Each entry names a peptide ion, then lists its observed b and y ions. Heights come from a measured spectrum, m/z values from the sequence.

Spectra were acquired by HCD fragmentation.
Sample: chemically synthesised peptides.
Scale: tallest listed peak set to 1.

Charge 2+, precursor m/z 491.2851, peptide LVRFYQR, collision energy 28
175.119:1.00 "y1"|213.160:0.14 "b2"|369.261:0.25 "b3"|385.209:0.09 "y5^2"|434.743:0.12 "y6^2"|466.241:0.15 "y3"|613.309:0.68 "y4"|679.393:0.16 "b5"|807.451:0.92 "b6"

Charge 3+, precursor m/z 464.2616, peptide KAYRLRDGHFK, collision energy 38
147.113:1.00 "y1"|200.139:0.11 "b2"|294.181:0.33 "y2"|452.262:0.31 "b7^2"|480.772:0.31 "b8^2"|549.302:0.60 "b9^2"|622.836:0.17 "b10^2"|631.841:0.55 "y10^2"|960.537:0.12 "b8"

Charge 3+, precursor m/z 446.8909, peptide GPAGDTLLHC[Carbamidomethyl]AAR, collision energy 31
155.081:0.77 "b2"|175.119:0.54 "y1"|226.119:0.17 "b3"|283.140:0.13 "b4"|307.645:0.27 "y5^2"|364.187:0.13 "y6^2"|420.729:0.13 "y7^2"|471.253:0.24 "y8^2"|477.224:0.41 "y4"|528.766:0.11 "y9^2"|
557.277:0.59 "y10^2"|592.796:1.00 "y11^2"|614.283:0.76 "y5"|727.367:0.47 "y6"

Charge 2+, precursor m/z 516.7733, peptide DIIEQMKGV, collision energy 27
118.086:0.04 "y1"|175.108:0.12 "y2"|229.118:0.75 "b2"|281.655:0.01 "y5^2"|303.203:0.20 "y3"|342.202:0.17 "b3"|346.176:0.01 "y6^2"|402.718:0.39 "y7^2"|434.243:0.20 "y4"|458.234:0.01 "b8^2"|
459.260:0.01 "y8^2"|471.245:0.06 "b4"|562.302:0.33 "y5"|599.304:0.05 "b5"|691.344:0.85 "y6"|730.344:0.06 "b6"|804.428:1.00 "y7"|858.439:0.01 "b7"|915.460:0.06 "b8"

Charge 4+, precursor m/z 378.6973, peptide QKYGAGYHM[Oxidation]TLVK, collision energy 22
147.113:0.19 "y1"|246.181:0.11 "y2"|274.645:0.01 "b5^2"|322.169:0.07 "y8^3"|345.848:0.06 "y9^3"|359.265:0.05 "y3"|372.707:0.25 "y6^2"|454.239:0.17 "y7^2"|460.313:0.06 "y4"|461.908:0.12 "y12^3"|
482.750:1.00 "y8^2"|518.268:0.20 "y9^2"|546.779:0.24 "y10^2"|577.258:0.02 "b10^2"|607.348:0.09 "y5"|628.311:0.23 "y11^2"|633.800:0.01 "b11^2"|744.407:0.06 "y6"

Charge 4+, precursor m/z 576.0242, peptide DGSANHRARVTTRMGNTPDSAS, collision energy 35
106.050:0.58 "y1"|173.056:0.03 "b2"|177.087:0.11 "y2"|260.088:0.01 "b3"|264.119:0.01 "y3"|331.125:0.01 "b4"|474.915:0.01 "b13^3"|476.199:0.01 "y5"|483.237:0.02 "b9^2"|532.771:0.01 "b10^2"|
537.602:0.01 "b15^3"|575.617:0.06 "b16^3"|583.295:0.01 "b11^2"|609.299:0.26 "b17^3"|619.643:0.01 "y17^3"|641.650:0.17 "b18^3"|679.993:1.00 "b19^3"|681.336:0.09 "y19^3"|709.003:0.64 "b20^3"|710.347:0.13 "y20^3"|
711.869:0.01 "b13^2"|729.354:0.05 "y21^3"|732.682:0.32 "b21^3"

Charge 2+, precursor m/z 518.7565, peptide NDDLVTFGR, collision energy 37
175.119:0.13 "y1"|230.077:0.59 "b2"|232.140:0.10 "y2"|345.104:0.53 "b3"|379.209:0.17 "y3"|458.188:0.04 "b4"|480.257:1.00 "y4"|579.325:0.88 "y5"|692.409:0.45 "y6"|807.436:0.41 "y7"|
922.463:0.12 "y8"

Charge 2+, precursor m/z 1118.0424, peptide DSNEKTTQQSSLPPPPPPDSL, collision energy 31
431.214:0.13 "y4"|446.152:0.03 "b4"|528.266:0.52 "y5"|625.319:0.63 "y6"|675.294:0.04 "b6"|722.372:1.00 "y7"|757.360:0.03 "b14^2"|819.425:0.29 "y8"|916.477:0.72 "y9"|1032.459:0.03 "b9"|
1319.607:0.11 "b12"

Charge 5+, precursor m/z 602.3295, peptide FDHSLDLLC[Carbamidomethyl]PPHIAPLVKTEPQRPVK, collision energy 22
147.113:0.04 "y1"|263.103:0.02 "b2"|358.156:0.13 "b6^2"|361.549:0.02 "y9^3"|362.727:0.09 "y6^2"|400.162:0.07 "b3"|414.698:0.12 "b7^2"|464.617:0.02 "y12^3"|471.240:0.13 "b8^2"|487.194:0.04 "b4"|
539.601:0.01 "b14^3"|541.819:0.06 "y9^2"|551.255:0.09 "b9^2"|571.677:0.09 "y15^3"|600.278:0.05 "b5"|604.028:0.18 "y16^3"|636.379:1.00 "y17^3"|685.368:0.06 "b18^3"|689.723:0.83 "y18^3"|696.422:0.03 "y12^2"|
715.305:0.17 "b6"|727.417:0.34 "y19^3"|762.065:0.03 "b20^3"|765.112:0.09 "y20^3"|803.454:0.08 "y21^3"|828.389:0.23 "b7"|941.473:0.09 "b8"|954.065:0.03 "y17^2"|1101.503:0.04 "b9"

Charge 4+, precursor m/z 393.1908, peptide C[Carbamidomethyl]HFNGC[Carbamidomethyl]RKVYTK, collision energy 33
147.113:0.77 "y1"|248.160:0.72 "y2"|255.650:0.05 "y4^2"|298.097:1.00 "b2"|411.224:0.38 "y3"|445.165:0.39 "b3"|466.684:0.07 "b7^2"|470.575:0.09 "y11^3"|477.763:0.09 "y7^2"|506.274:0.26 "y8^2"|
510.292:0.07 "y4"|530.732:0.13 "b8^2"|563.295:0.22 "y9^2"

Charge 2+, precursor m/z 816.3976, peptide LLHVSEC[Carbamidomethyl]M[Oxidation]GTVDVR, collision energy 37
175.119:0.19 "y1"|227.175:0.01 "b2"|274.187:1.00 "y2"|364.234:0.74 "b3"|389.214:0.04 "y3"|463.303:0.05 "b4"|488.283:0.02 "y4"|550.335:0.02 "b5"|646.352:0.06 "y6"|679.377:0.02 "b6"|
953.418:0.02 "y8"|1043.465:0.01 "b9"|1082.460:0.02 "y9"|1169.493:0.14 "y10"|1268.561:0.05 "y11"

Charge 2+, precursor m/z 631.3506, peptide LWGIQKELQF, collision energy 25
166.086:0.18 "y1"|294.145:0.14 "y2"|300.171:0.62 "b2"|357.192:0.24 "b3"|407.229:0.02 "y3"|428.240:0.02 "b7^2"|453.258:0.02 "y7^2"|470.276:0.07 "b4"|484.782:0.06 "b8^2"|548.811:0.19 "b9^2"|
574.809:0.17 "y9^2"|598.335:0.06 "b5"|664.366:0.12 "y5"|726.430:0.03 "b6"|792.425:0.24 "y6"|855.472:0.12 "b7"|905.509:0.10 "y7"|962.531:1.00 "y8"|968.556:0.32 "b8"|1096.615:0.13 "b9"|
1148.610:0.05 "y9"